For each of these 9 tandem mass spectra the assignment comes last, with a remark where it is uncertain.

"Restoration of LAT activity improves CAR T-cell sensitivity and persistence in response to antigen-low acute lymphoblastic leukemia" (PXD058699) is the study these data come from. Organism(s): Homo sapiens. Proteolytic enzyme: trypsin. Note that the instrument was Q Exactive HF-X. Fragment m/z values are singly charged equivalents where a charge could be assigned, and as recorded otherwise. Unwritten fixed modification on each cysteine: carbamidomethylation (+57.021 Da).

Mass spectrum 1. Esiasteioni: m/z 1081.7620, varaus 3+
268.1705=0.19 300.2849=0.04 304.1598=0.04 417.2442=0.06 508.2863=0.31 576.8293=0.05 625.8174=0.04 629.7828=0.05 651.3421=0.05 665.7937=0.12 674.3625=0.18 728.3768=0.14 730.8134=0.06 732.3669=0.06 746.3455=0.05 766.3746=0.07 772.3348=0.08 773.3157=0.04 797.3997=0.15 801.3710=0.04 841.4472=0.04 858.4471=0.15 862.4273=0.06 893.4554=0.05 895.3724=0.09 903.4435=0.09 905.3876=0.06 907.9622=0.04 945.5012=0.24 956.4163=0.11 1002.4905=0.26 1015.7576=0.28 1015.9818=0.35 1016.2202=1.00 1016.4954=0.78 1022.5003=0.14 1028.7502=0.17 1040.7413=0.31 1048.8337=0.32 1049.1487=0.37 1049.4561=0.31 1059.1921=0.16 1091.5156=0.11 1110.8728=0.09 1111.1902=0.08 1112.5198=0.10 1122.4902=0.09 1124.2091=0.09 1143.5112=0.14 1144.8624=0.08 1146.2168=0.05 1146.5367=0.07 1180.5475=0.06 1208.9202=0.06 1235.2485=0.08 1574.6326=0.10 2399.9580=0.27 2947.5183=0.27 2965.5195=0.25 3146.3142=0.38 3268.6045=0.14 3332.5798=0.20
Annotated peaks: y2 304.1598, y3 417.2442, y5 651.3421, b7 746.3455, y6 766.3746, y7 903.4435, y13-H3PO4 1574.6326, y20-H3PO4 2399.9580
Match: GLKEGM[Oxidation]NPSYDEYADS[Phospho]DEDQHDAYLER 0.60 or GLKEGM[Oxidation]NPS[Phospho]YDEYADSDEDQHDAYLER 0.15 or GLKEGM[Oxidation]NPSY[Phospho]DEYADSDEDQHDAYLER 0.10 or GLKEGM[Oxidation]NPSYDEY[Phospho]ADSDEDQHDAYLER 0.05
The doubt is over which residue is modified.

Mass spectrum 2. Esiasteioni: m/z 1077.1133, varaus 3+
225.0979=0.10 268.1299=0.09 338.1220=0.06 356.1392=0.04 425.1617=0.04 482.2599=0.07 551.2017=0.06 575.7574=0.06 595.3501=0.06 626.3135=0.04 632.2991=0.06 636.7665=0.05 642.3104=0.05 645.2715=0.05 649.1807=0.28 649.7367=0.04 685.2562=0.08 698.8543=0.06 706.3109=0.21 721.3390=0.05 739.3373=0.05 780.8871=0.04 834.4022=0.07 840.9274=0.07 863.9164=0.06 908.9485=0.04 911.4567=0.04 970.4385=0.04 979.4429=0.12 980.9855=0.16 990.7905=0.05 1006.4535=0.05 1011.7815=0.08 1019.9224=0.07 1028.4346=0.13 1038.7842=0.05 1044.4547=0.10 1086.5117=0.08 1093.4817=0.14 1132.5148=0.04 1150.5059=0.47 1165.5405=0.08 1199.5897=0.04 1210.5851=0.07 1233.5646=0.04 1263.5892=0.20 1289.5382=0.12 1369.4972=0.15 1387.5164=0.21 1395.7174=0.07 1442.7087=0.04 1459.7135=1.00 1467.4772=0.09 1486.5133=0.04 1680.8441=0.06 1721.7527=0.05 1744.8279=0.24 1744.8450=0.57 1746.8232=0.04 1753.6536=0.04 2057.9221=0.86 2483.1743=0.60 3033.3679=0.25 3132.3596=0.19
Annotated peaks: b2 225.0979, b3 356.1392, b4-H3PO4 425.1617, int(PSTPV) 482.2599, y11 2+ 575.7574, int(PSTPVI) 595.3501, y12 2+ 632.2991, y6-CH4SO 642.3104, b6-H3PO4 649.1807, y6 706.3109, y15 2+ 780.8871, y7 834.4022, y17-H2O 2+ 863.9164, precursor-H3PO4 3+ 1044.4547, y11-CH4SO 1086.5117, y10 1093.4817, y11 1150.5059, y12-CH4SO 1199.5897, y12 1263.5892, b15-H3PO4 1387.5164, y14-CH4SO 1395.7174, y14 1459.7135, b15-H2O 1467.4772, y17-CH4SO 1680.8441, y17 1744.8450, y26 2483.1743
Match: SHMS[Phospho]GS[Phospho]PGPGGSNTAPSTPVIGGSDKPGM[Oxidation]EEK 0.70 or SHMSGS[Phospho]PGPGGS[Phospho]NTAPSTPVIGGSDKPGM[Oxidation]EEK 0.05 or SHMS[Phospho]GSPGPGGS[Phospho]NTAPSTPVIGGSDKPGM[Oxidation]EEK 0.05
The doubt is over which residue is modified.

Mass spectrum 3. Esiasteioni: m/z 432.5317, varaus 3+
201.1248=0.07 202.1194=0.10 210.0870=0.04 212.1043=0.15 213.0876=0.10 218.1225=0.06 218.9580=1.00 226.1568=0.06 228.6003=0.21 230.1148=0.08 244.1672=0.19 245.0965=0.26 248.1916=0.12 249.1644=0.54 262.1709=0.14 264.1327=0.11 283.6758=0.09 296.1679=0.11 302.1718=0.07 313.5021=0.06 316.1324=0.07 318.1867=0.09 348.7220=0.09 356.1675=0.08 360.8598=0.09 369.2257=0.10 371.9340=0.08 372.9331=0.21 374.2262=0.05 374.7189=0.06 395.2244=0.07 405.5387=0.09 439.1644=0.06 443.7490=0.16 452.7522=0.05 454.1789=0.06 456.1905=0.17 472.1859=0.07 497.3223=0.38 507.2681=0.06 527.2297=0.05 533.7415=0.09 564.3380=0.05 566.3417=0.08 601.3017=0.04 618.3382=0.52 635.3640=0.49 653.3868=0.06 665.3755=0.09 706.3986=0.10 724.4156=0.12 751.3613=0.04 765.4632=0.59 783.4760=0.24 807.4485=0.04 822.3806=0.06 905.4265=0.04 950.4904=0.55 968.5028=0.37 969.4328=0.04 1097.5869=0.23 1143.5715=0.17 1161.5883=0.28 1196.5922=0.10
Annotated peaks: a2 202.1194, b2-H2O 212.1043, b2-NH3 213.0876, y2-H2O 226.1568, b2 230.1148, y2 244.1672, y4 2+ 249.1644, y5-H3PO4 2+ 283.6758, int(PM[Oxidation]A) 316.1324, y9 3+ 356.1675, b4-H2O 456.1905, y4 497.3223, b5-H2O 527.2297, y9 2+ 533.7415, y5-H3PO4 566.3417, y6-H3PO4 653.3868, y7-H3PO4 724.4156, y6 751.3613, y7 822.3806, y8-CH4SO 905.4265, y9-H3PO4 968.5028, y8 969.4328
Match: QTPM[Oxidation]ASS[Phospho]PRPK 0.98
Molecular formula: C50H87N16O20PS | Calculated monoisotopic mass: 1294.5741 Da | Precursor error: -0.6 ppm | Intensity explained: 29% | Bonds covered: 6 of 10 | Order not shown by the fragments: Q1-T2, S6-S7, P8-R9, P10-K11

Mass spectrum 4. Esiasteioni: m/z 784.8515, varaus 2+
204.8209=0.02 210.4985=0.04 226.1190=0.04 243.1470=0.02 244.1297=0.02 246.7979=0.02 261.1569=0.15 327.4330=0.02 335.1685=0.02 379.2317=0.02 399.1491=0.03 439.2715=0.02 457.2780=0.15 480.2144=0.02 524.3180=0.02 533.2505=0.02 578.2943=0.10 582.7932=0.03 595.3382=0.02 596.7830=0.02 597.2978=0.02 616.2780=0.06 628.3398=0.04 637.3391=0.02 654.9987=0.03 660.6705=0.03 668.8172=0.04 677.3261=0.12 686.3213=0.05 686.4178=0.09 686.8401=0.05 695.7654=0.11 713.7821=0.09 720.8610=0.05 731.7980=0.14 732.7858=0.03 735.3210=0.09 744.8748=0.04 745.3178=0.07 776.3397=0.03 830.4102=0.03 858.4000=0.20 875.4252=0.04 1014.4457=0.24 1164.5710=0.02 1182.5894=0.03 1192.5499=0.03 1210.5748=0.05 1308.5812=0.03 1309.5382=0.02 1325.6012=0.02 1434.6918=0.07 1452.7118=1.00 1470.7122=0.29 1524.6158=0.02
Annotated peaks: y2-H2O 243.1470, y2-NH3 244.1297, y2 261.1569, y4-H2O 439.2715, y4 457.2780, b5 616.2780, b6 745.3178, precursor-NH3 2+ 776.3397, a7 830.4102, b7 858.4000, b9-H3PO4 1014.4457, b11-H3PO4 1210.5748
Match: RSQEDEISS[Phospho]PVNK 0.80 or RSQEDEIS[Phospho]SPVNK 0.05
The doubt is over which residue is modified.

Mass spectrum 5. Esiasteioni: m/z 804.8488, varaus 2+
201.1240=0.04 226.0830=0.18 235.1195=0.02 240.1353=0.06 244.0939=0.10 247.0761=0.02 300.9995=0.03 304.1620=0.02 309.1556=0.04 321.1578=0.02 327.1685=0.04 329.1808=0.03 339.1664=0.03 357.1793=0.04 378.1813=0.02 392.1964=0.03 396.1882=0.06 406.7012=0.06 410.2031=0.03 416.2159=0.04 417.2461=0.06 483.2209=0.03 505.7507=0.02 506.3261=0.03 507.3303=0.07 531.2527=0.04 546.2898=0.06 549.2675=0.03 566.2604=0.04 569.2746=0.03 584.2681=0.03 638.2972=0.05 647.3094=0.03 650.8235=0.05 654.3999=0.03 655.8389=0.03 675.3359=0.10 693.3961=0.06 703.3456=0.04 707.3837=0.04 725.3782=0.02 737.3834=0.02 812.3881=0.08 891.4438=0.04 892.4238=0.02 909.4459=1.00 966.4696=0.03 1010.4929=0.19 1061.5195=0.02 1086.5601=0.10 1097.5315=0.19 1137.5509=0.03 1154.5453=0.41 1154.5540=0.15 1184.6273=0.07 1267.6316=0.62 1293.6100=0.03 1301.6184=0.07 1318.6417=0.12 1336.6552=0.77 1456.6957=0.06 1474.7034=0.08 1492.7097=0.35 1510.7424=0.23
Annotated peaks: int(SL) 201.1240, int(PH) 235.1195, b3-H3PO4 244.0939, y2 304.1620, b4-H3PO4 357.1793, y3 417.2461, b10-H3PO4 2+ 483.2209, y8 2+ 505.7507, y4 546.2898, y9 2+ 549.2675, y5 675.3359, y6 812.3881, y7-H2O 891.4438, y7-NH3 892.4238, y7 909.4459, y8 1010.4929, y9 1097.5315, y10 1154.5453, y11 1267.6316, y12-H2O 1336.6552
Match: S[Phospho]SSLGSTPHEELER 0.65 or SSS[Phospho]LGSTPHEELER 0.25 or SS[Phospho]SLGSTPHEELER 0.10
The doubt is over which residue is modified.

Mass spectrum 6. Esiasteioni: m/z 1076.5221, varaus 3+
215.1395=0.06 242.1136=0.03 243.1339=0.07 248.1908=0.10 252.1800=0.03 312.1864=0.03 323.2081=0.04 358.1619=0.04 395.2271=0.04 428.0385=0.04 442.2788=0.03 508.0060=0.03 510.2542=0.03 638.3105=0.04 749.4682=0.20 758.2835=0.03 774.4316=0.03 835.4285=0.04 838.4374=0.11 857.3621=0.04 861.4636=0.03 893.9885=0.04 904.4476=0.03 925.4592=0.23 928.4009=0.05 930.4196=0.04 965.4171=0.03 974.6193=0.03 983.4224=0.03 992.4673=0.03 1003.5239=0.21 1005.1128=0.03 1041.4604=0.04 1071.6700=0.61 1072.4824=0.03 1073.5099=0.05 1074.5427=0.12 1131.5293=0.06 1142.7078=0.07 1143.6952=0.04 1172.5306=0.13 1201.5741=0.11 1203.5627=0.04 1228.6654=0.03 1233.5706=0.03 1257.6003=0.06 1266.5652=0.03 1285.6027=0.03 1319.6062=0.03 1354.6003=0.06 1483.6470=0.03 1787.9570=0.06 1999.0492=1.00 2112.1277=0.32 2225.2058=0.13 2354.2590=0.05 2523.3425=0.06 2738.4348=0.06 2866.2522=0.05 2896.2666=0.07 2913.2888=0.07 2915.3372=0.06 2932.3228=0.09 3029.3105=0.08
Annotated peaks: int(EL-CO) 215.1395, b3-H2O 242.1136, int(EL) 243.1339, int(PPK) 323.2081, int(EEV) 358.1619, y4 442.2788, y7 749.4682, y17 2+ 893.9885, y9 974.6193, y10 1071.6700, b11-H3PO4 1131.5293, y11 1142.7078, y19 1999.0492, y20 2112.1277, y21 2225.2058, y22 2354.2590
Match: TTGMS[Phospho]QSTELLPDATDEEVAPPKPPLPGIR 0.30 or TTGMSQS[Phospho]TELLPDATDEEVAPPKPPLPGIR 0.20 or TT[Phospho]GMSQSTELLPDATDEEVAPPKPPLPGIR 0.15 or T[Phospho]TGMSQSTELLPDATDEEVAPPKPPLPGIR 0.15
The doubt is over which residue is modified.

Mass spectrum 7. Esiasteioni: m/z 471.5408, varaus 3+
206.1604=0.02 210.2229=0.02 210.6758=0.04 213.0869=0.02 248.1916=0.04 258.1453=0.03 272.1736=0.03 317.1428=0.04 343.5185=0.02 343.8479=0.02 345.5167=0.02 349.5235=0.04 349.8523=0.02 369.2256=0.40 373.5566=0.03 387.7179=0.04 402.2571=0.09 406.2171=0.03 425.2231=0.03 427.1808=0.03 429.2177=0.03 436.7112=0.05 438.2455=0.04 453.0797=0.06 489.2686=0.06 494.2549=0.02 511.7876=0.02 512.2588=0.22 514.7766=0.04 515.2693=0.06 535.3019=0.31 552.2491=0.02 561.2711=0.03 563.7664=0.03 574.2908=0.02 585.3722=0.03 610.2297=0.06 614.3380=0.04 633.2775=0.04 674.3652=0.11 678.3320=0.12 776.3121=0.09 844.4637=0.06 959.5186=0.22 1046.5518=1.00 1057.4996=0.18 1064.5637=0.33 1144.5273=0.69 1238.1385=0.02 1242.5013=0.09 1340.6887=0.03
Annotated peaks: b3 258.1453, y2 272.1736, y5 2+ 317.1428, y3 369.2256, y7-H3PO4 2+ 436.7112, y4-H3PO4 438.2455, y5-H3PO4 535.3019, y5 633.2775, y9-H3PO4 1057.4996, y10-H3PO4 1144.5273, y10 1242.5013
Match: GLSGQRT[Phospho]PS[Phospho]PPR 0.80 or GLS[Phospho]GQRTPS[Phospho]PPR 0.15
The doubt is over which residue is modified.

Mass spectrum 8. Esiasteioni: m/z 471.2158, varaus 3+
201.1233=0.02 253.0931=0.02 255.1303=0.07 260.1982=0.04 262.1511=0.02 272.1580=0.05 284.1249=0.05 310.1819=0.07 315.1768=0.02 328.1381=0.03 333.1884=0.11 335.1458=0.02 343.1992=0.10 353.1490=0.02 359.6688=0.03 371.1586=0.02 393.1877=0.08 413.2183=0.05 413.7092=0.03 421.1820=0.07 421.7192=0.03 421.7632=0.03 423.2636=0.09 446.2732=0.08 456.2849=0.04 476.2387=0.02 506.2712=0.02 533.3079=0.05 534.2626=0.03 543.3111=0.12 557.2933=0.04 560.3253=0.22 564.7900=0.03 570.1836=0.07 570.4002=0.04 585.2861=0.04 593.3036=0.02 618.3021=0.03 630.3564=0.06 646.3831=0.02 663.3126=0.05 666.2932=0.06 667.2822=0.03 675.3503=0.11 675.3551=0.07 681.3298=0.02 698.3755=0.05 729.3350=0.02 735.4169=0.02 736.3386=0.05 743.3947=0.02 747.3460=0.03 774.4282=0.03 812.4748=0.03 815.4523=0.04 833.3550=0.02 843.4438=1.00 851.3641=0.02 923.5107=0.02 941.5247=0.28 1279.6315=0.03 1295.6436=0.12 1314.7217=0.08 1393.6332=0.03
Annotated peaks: y2 262.1511, y3-H2O 315.1768, y3 333.1884, y4 446.2732, y5 533.3079, y11-H3PO4 2+ 564.7900, y12-H3PO4 2+ 593.3036, y6 630.3564
Match: QGSGRES[Phospho]PSLASR 0.85
Molecular formula: C52H91N20O24P | Calculated monoisotopic mass: 1410.6253 Da | Precursor error: +0.2 ppm | Intensity explained: 9% | Bonds covered: 5 of 12 | Order not shown by the fragments: Q1-S7, S12-R13

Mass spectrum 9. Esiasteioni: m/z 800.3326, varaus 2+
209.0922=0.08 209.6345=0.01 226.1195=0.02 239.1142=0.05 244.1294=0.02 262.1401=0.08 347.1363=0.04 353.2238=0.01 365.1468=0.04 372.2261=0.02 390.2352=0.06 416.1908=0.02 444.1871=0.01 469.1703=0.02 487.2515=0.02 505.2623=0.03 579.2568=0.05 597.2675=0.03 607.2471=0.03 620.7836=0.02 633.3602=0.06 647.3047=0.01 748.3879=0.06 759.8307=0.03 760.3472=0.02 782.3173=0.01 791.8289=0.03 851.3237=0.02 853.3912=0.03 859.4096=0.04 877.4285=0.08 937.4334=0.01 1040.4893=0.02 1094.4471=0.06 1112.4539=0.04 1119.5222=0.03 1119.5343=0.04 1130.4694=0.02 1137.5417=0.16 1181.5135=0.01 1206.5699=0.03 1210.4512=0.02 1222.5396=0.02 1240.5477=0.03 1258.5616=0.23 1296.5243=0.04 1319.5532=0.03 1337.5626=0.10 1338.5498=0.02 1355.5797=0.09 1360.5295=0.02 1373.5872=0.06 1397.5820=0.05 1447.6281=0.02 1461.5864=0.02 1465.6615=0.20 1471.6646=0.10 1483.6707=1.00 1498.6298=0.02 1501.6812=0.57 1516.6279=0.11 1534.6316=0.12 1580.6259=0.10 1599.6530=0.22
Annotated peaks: b2 209.0922, y2-H2O 244.1294, y2 262.1401, b4-H3PO4 365.1468, y3-H2O 372.2261, y3 390.2352, y4-H2O 487.2515, y4 505.2623, b11-H3PO4 2+ 620.7836, y5 633.3602, y11-H3PO4 2+ 647.3047, y6 748.3879, precursor-NH3 2+ 791.8289, y7-H2O 859.4096, y7 877.4285, y8 1040.4893, b10-H3PO4 1112.4539, y9-H2O 1119.5343, y9 1137.5417, y10-H3PO4 1206.5699, b11-H3PO4 1240.5477, b12-H3PO4 1355.5797, precursor 1599.6530
Match: [Gln->pyro-Glu]-QPSS[Phospho]PYEDKDKDK 0.90 or [Gln->pyro-Glu]-QPS[Phospho]SPYEDKDKDK 0.10
The doubt is over which residue is modified.
Molecular formula: C65H99N16O29P | Calculated monoisotopic mass: 1598.6501 Da | Precursor error: +0.3 ppm | Intensity explained: 27% | Bonds covered: 9 of 12 | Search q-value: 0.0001 | Order not shown by the fragments: Q1-P2, S3-S4, D12-K13